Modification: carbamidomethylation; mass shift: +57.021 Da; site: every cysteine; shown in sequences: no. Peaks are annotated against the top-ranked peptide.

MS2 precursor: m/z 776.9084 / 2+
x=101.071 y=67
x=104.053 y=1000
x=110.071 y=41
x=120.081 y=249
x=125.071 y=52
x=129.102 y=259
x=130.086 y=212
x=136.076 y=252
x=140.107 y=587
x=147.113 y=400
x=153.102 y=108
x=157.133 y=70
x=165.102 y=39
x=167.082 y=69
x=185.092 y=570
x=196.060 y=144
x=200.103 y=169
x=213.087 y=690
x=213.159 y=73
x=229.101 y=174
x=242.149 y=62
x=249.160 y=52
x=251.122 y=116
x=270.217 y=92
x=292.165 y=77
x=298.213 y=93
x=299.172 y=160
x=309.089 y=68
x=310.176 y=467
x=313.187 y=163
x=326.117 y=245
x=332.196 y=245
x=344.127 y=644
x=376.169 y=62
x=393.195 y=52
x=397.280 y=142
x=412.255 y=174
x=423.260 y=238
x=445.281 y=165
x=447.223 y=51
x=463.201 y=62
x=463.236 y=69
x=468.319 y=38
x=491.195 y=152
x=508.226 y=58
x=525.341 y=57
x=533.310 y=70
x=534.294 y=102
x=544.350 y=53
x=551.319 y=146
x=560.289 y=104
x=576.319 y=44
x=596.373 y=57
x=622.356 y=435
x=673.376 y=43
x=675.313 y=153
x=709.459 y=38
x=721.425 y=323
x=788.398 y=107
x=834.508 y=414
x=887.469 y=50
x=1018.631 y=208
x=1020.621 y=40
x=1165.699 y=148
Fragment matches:
ion	m/z
imm. Q	101.071
imm. M	104.053
imm. F	120.081
y1-18	129.102
y1-17	130.086
imm. Y	136.076
y1	147.113
a2	185.092
int(AQ)	200.103
b2	213.087
int(LV)	213.159
int(PM)	229.101
int(QL)	242.149
y2-18	292.165
int(VAQ)	299.172
y2	310.176
int(AQL)	313.187
b3-18	326.117
b3	344.127
int(PMF)	376.169
int(LVAQ)	412.255
y3	423.260
a4	463.201
b4	491.195
y4-18	533.310
y4-17	534.294
y4	551.319
y5	622.356
y6	721.425
y7	834.508
Proposed peptide: DPMFK(succ)LVAQLYK (confidence 0.99)
PTMs: succinylation on K5; Chemical formula: C73H113N15O20S; Matched intensity: 70%; Protein: Citrate synthase, mitochondrial (Cs, Q9CZU6); Position in protein: 371-382; Neutral mass: 1551.802 Da; Order not shown by the fragments: D1-P2

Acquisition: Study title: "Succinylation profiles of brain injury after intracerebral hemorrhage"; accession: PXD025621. Sample from Mus musculus. Brain tissue lysed in urea buffer with nicotinamide and trichostatin A, trypsin-digested, succinyllysine peptides enriched with antibody beads, C18 ZipTip desalting; EASY-nLC 1200 reverse-phase gradient, Q Exactive HF(-X) data-dependent HCD, label-free quantification. Proteins were digested with trypsin. The measurements used Q Exactive HF as the mass spectrometer and HCD for fragmentation.